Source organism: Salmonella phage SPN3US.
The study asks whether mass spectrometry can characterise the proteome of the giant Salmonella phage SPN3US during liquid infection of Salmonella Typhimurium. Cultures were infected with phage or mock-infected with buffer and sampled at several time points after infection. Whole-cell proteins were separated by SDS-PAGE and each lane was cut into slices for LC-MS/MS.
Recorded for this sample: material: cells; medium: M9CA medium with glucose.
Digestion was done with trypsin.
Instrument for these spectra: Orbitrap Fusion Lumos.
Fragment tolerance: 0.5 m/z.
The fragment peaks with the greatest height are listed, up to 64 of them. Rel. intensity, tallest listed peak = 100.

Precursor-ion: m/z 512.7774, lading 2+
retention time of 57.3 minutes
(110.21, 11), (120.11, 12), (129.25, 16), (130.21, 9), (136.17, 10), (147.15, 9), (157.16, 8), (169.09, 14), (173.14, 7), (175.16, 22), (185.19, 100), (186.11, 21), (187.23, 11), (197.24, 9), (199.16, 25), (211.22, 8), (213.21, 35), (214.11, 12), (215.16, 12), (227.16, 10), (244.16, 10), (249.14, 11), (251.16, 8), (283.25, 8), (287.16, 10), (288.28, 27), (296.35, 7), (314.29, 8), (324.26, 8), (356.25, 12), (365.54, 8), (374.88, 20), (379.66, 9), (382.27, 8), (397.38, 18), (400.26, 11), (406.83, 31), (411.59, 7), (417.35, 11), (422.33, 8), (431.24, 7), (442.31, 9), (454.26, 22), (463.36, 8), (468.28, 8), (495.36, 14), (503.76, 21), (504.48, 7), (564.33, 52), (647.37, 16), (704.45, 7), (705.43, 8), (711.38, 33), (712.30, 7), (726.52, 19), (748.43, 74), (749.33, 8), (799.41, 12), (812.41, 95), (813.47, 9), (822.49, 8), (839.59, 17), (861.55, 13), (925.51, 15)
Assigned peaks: 175.16 is y1 +R; 288.28 is y2 +L; 417.35 is y3 +E; 564.33 is y4 +F; 711.38 is y5 +M[+15.9949]; 356.25 is y5++; 812.41 is y6 +T; 406.83 is y6++; 925.51 is y7 +L; 463.36 is y7++; 213.21 is b2 +VL; 314.29 is b3 +T; 157.16 is y1-H2O; 400.26 is y3-NH3; 296.35 is b3-H2O; 185.19 is a2; 822.49 is a7; 503.76 is prec-H2O++; 120.11 is F immonium; 712.30 is y5 iso1; 813.47 is y6 iso1
Best hit: VLTM[+15.9949]FELR
Confidence in the match: near certain, 99%
Modifications: oxidation on M4
Molecular formula: C46H77N11O13S
Monoisotopic mass: 1023.5423 Da
Precursor mass error: -2.0 ppm
Explained intensity: 49%
Backbone bonds with an ion: 7 of 7
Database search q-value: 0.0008
Order not fixed by the main ion series: none